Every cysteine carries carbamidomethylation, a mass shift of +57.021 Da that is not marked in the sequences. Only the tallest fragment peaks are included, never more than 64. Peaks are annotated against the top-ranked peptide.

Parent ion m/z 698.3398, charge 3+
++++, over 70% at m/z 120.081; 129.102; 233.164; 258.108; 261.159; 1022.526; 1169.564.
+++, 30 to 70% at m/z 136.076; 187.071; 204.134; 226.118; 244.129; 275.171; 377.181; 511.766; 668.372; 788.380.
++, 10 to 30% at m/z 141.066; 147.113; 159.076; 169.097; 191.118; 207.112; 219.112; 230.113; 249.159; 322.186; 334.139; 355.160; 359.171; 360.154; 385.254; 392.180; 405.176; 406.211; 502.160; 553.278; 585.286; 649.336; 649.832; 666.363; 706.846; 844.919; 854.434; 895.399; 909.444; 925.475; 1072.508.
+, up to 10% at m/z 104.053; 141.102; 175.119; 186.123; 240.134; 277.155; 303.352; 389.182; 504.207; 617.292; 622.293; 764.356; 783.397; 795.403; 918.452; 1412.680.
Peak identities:
ion	m/z
imm(M)	104.053
imm(F)	120.081
y1-H2O	129.102
imm(Y)	136.076
y1	147.113
a2	159.076
y2-H2O	186.123
b2	187.071
internal AF-CO	191.118
y2	204.134
internal AF	219.112
a3	230.113
internal FI-CO	233.164
internal DK	244.129
internal IY-CO	249.159
b3	258.108
internal FI	261.159
y3	275.171
internal IY	277.155
internal DAF	334.139
a4	377.181
y4-NH3	389.182
internal IYD	392.180
b4	405.176
y4	406.211
internal PYNE	504.207
y5	553.278
y10++	585.286
internal PYNEL	617.292
y11++	649.336
y11++ isotope	649.832
y6	666.363
y12++	706.846
internal PYNELF	764.356
y13++	788.380
y7	795.403
y14++	844.919
y8	909.444
y15++	918.452
y9	1072.508
y10	1169.564
y12	1412.680
Match: ADAFIYDKPYNELFMAGK
Est. probability: 0.99
Mods: none
Calculated mass: 2091.9976 Da
Mass error: +0.0 ppm
Share of listed intensity explained: 73%
Cleavages seen: 16 of 17
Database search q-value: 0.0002

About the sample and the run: This sample is of Nautilia sp. PV-1 origin. Recorded for this sample: strain: PV-1; material: cells; genome: NZ_CP026530. The protease used was trypsin. For these measurements the instrument was Q Exactive HF.